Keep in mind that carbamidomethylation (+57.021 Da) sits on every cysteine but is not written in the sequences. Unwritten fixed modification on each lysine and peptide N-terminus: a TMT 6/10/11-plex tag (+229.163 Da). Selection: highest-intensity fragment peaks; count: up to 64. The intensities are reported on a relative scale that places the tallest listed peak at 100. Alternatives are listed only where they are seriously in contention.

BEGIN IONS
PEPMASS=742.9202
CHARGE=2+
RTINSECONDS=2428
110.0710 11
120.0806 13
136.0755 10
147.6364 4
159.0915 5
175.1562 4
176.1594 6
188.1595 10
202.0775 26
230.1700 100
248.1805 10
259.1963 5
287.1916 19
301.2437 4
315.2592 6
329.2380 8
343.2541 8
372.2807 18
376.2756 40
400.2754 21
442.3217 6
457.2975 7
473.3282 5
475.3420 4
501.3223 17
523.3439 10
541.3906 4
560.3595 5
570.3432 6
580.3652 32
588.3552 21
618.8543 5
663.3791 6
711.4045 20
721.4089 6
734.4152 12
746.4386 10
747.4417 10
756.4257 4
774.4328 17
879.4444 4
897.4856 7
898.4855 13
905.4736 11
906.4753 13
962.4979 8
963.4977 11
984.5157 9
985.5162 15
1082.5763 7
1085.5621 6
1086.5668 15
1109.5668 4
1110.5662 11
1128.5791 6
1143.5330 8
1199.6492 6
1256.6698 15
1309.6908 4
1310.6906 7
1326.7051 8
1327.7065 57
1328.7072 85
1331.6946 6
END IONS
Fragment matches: 376.2756 (y1), 523.3439 (y2), 580.3652 (y3), 711.4045 (y4), 897.4856 (y5), 984.5157 (y6), 1085.5621 (y7), 287.1916 (b1), 400.2754 (b2), 501.3223 (b3), 588.3552 (b4), 774.4328 (b5), 905.4736 (b6), 962.4979 (b7), 1109.5668 (b8), 570.3432 (b4-H2O), 756.4257 (b5-H2O), 259.1963 (a1), 372.2807 (a2), 473.3282 (a3), 560.3595 (a4), 746.4386 (a5), 120.0806 (imm. F), 159.0915 (imm. W), 230.1700 (intact tag)
Matches:
* GLTSWMGFK, 0.99
Molecular formula: C64[13C]8H111N13[15N]2O16S
Calculated monoisotopic mass: 1483.8263 Da
Matched intensity: 47%
Bonds covered: 8 of 8
Order taken from the database: none

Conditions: The sample analysed here came from Chryseobacterium sp. P567. Experimental condition: strain: WX1; material: cells; time: 24 h; medium: doxycycline degradation medium. Digestion: trypsin. Which instrument and fragmentation? Orbitrap Exploris 480 and HCD.